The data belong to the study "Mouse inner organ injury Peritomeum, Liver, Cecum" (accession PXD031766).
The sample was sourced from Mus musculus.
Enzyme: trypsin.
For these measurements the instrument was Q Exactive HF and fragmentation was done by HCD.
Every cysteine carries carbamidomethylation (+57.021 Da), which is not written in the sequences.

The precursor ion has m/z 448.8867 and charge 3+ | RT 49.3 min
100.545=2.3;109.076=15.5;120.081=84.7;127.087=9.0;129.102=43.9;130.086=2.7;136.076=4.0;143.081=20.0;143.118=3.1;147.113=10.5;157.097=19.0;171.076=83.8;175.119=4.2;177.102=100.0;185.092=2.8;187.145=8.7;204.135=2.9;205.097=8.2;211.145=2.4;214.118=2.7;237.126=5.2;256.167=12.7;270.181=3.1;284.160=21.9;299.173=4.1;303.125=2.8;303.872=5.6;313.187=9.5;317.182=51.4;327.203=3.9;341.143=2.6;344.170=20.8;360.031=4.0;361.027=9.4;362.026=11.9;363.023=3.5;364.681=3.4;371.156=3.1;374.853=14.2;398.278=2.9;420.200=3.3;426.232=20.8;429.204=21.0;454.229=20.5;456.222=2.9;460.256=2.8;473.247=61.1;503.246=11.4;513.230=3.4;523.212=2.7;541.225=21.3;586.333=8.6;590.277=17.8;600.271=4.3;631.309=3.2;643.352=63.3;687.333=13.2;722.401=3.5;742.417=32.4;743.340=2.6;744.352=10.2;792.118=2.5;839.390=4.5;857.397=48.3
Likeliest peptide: GFP(+15.99)GLP(+15.99)GPSGEP(+15.99)GK (70%)
Observed mass: 1343.638 Da
Peak identities: imm(F) at 120.081, y1-18 at 129.102, y1-17 at 130.086, int P(+15.99)G-28 at 143.081, y1 at 147.113, int PS-28 at 157.097, int P(+15.99)G at 171.076, a2 at 177.102, int PS at 185.092, y2 at 204.135, b2 at 205.097, int P(+15.99)GL at 284.160, y3-18 at 299.173, y3 at 317.182, y7(2+) at 344.170, int PSGE at 371.156, y9-18(2+) at 420.200, y9(2+) at 429.204, int P(+15.99)GLP(+15.99)G at 454.229, y5 at 503.246, int P(+15.99)GPSGE at 541.225, y6 at 590.277, y7 at 687.333, y8 at 744.352, y9-18 at 839.390, y9 at 857.397